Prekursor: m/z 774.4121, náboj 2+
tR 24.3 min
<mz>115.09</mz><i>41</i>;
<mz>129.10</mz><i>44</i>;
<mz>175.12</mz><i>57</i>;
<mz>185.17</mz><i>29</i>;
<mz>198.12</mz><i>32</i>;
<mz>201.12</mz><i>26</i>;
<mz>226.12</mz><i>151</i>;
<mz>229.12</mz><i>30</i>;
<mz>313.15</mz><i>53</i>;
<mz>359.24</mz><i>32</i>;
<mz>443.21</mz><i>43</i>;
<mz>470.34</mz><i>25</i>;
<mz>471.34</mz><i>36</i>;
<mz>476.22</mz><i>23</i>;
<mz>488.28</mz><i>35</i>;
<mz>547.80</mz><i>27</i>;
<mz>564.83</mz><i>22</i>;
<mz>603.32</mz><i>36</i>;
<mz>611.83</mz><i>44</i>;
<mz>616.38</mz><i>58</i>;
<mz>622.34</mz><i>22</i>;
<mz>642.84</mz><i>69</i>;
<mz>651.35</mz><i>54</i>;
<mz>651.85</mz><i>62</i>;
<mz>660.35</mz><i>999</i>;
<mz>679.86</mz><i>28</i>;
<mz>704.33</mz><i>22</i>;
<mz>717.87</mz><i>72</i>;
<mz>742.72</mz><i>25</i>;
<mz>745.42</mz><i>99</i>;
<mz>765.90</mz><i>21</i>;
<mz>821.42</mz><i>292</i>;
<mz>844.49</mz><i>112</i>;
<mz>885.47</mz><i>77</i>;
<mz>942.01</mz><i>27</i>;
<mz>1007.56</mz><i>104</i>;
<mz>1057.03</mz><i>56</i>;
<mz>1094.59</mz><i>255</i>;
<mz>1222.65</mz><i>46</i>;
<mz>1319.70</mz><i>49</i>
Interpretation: LDPQSYVEKEAIR
How sure: confident
Molecular formula: C68H110N18O23 | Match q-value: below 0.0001 | Organism: Nitratidesulfovibrio vulgaris | Measured neutral mass: 1546.810 Da
Assigned peaks: y1 175.12, internal PQ-CO 198.12, a2 201.12, internal PQ 226.12, b2 229.12, internal PQS 313.15, y3 359.24, internal PQSY 476.22, y4 488.28, y9++ 547.80, y10-NH3++ 603.32, y10++ 611.83, y5 616.38, y11-H2O++ 651.35, y11-NH3++ 651.85, y11++ 660.35, b6 704.33, y12++ 717.87, y6 745.42, parent-NH3++ 765.90, y7 844.49, y8 1007.56, y9 1094.59, y10 1222.65, y11 1319.70

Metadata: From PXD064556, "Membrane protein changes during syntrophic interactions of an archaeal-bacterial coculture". The study covers Nitratidesulfovibrio vulgaris str. Hildenborough and Methanococcus maripaludis S2. Experimental condition: material: whole cells; medium: CCMA medium, anaerobic, 37 °C; time: stationary phase. Digestion was done with trypsin. Fragmentation: HCD; instrument: Orbitrap Exploris 480.